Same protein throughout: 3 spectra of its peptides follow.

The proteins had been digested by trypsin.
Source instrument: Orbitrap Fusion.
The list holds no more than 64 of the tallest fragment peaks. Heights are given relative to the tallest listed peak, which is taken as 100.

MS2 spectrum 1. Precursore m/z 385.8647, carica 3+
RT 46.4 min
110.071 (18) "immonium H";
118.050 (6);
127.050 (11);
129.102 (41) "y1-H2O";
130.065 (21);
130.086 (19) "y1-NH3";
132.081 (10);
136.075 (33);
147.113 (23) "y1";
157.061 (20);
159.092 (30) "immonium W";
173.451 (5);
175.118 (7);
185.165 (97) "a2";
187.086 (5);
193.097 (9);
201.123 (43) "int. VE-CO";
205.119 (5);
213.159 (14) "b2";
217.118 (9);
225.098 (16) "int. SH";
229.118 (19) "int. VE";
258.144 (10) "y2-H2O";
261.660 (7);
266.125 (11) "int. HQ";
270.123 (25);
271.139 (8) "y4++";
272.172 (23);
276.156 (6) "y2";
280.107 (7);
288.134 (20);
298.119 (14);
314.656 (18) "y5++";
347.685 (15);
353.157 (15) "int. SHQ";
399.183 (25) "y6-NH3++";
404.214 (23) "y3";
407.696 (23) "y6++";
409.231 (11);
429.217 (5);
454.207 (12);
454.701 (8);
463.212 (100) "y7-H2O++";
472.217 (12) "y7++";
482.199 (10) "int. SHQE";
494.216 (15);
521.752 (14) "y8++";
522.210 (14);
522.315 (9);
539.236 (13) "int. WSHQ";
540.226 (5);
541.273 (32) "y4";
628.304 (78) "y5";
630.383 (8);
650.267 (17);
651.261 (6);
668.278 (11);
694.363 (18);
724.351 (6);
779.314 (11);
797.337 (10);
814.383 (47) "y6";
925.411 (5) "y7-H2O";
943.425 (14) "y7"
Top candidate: LVEWSHQEK
Certainty: very strong

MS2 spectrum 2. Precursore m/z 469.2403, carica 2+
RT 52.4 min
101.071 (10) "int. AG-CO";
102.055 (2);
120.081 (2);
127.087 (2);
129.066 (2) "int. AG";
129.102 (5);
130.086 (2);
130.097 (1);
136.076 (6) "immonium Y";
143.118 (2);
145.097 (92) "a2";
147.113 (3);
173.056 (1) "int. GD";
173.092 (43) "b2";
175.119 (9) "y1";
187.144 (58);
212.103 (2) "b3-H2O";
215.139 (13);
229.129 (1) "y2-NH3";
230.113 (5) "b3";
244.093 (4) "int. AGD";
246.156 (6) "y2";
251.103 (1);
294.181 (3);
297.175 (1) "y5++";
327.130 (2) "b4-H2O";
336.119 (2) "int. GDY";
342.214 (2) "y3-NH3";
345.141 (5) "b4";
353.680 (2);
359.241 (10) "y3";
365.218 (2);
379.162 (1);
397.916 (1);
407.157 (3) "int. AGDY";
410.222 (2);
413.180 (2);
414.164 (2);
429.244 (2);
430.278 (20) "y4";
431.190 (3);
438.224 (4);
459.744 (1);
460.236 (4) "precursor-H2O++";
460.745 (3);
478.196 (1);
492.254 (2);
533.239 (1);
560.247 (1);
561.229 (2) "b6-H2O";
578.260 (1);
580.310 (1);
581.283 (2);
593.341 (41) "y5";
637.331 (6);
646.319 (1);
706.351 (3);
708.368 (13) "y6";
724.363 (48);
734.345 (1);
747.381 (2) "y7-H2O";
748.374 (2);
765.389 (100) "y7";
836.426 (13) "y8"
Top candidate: TAGDYALAR
Certainty: very strong
Looks chimeric with: TLSGTNAFK [z=2] - y1 147.11, b2 215.14, y2 294.18, y3 365.22, y5 580.31, y6 637.33, y7 724.36

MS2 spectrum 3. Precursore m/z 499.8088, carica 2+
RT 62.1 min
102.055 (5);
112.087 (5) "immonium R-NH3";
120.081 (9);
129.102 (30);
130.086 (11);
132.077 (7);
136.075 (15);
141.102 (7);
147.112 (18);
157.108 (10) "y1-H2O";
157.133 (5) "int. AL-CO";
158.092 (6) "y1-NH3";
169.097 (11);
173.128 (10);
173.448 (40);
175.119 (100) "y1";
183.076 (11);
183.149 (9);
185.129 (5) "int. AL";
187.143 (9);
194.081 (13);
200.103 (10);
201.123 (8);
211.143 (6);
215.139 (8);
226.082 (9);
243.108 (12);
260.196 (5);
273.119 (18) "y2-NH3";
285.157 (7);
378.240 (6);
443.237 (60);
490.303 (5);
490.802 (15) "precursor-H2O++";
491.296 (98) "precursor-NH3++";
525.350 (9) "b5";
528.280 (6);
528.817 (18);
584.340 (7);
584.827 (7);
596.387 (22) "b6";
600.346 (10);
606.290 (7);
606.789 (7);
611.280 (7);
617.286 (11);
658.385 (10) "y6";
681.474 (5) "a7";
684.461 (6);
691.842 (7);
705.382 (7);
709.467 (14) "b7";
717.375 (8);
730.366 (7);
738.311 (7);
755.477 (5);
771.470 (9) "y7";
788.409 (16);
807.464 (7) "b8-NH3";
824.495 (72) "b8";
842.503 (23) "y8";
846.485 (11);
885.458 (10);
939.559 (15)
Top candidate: RALALAIDR
Certainty: very strong

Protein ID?
ABC transporter, substrate-binding protein, family 5 (CLOSTASPAR_00806, C0CV05, [Clostridium] asparagiforme).

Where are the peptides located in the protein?
LVEWSHQEK (235-243), RALALAIDR (334-342), TAGDYALAR (455-463).

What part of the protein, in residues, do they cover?
27/564 residues (5%).